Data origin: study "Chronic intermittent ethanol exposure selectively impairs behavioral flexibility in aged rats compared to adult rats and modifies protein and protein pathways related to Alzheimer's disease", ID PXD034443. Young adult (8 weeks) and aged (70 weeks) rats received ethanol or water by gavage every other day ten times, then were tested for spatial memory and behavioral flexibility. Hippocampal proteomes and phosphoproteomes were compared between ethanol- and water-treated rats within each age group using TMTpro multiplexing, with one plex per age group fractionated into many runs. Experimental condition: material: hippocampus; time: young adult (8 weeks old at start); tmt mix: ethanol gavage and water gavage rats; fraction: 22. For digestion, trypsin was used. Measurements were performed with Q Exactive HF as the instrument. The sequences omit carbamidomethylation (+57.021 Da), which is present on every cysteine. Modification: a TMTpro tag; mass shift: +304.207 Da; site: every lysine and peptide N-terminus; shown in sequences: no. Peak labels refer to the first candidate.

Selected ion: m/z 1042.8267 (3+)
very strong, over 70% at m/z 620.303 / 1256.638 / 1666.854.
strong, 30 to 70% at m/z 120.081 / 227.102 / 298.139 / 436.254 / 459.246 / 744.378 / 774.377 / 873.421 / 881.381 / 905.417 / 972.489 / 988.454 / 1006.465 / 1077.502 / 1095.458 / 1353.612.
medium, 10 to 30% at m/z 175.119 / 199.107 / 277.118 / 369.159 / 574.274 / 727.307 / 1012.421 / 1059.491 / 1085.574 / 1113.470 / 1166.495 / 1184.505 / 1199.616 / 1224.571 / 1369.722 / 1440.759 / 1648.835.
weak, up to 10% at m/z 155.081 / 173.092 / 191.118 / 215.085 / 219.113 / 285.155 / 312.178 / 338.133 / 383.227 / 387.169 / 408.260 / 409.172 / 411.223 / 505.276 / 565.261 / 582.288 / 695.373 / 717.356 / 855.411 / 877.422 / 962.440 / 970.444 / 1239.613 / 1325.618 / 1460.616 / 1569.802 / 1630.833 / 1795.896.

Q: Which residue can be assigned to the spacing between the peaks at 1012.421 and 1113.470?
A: The residue matching the gap of 101.049 is threonine (T), residue mass 101.048.

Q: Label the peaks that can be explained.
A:
120.081	Imm-F
155.081	int(PG)
173.092	int(TA)
175.119	y1
191.118	int(AF-CO)
199.107	int(EP-CO)
219.113	int(AF)
227.102	int(EP)
277.118	int(FE)
285.155	int(LGN)
298.139	int(PEA)
312.178	y2
387.169	int(PGMT)
411.223	int(PEAL)
459.246	y3
574.274	y4
582.288	int(PEALGN)
620.303	y11-NH3²⁺
727.307	b3
744.378	y6
855.411	y7-H2O
873.421	y7
881.381	b5
972.489	y8
1012.421	b6
1085.574	y9
1095.458	b7-H2O
1113.470	b7
1166.495	b8-H2O
1184.505	b8
1199.616	y10
1239.613	y11-NH3
1256.638	y11
1369.722	y12
1440.759	y13
1460.616	b10
1569.802	y14
1648.835	y15-H2O
1666.854	y15
1795.896	y16

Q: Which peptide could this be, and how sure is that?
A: M(ox)CDPGMTAFEPEALGNLVEGLDFHR
Assignment confidence: confident, 98%